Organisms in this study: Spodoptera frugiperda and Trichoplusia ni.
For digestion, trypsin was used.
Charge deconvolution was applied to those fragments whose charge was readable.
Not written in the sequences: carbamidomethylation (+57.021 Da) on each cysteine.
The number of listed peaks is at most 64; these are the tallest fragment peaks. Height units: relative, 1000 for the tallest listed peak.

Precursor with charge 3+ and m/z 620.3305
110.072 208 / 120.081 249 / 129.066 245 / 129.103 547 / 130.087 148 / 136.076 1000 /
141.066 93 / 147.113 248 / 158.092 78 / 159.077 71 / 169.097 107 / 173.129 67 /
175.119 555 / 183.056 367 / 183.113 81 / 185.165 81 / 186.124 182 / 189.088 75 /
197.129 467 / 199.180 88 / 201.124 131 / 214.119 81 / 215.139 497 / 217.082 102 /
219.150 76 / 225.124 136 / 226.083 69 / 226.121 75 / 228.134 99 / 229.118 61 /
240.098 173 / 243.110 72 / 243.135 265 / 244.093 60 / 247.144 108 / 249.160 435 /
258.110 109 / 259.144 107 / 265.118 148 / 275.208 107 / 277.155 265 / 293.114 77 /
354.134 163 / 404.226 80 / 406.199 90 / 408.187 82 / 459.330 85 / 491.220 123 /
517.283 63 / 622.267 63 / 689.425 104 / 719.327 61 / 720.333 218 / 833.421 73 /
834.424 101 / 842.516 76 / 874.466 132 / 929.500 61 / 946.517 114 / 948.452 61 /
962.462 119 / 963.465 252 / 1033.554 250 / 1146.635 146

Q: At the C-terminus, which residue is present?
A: Residue: lysine (K).

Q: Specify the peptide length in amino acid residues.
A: Length: 16 residues.

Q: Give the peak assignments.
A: y1 = 147.113; y2 = 275.208; y4 = 459.330; y6 = 689.425; y8 = 946.517; y9 = 1033.554; y9²⁺ = 517.283; y10 = 1146.635; b2 = 243.135; y1-H2O = 129.103; y1-NH3 = 130.087; y8-NH3 = 929.500; b2-H2O = 225.124; a2 = 215.139

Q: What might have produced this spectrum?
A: ELEQNVLSEQTEALKK - 99%

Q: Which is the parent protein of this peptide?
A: tRNA-splicing endonuclease subunit Sen34 (SFRICE_009683, A0A2H1WEF9, Spodoptera frugiperda), residues 88 to 103.

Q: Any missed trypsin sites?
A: Yes: after K15 (1 in all).

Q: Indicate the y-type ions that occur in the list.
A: y1, y2, y4, y6, y8, y9 and y10.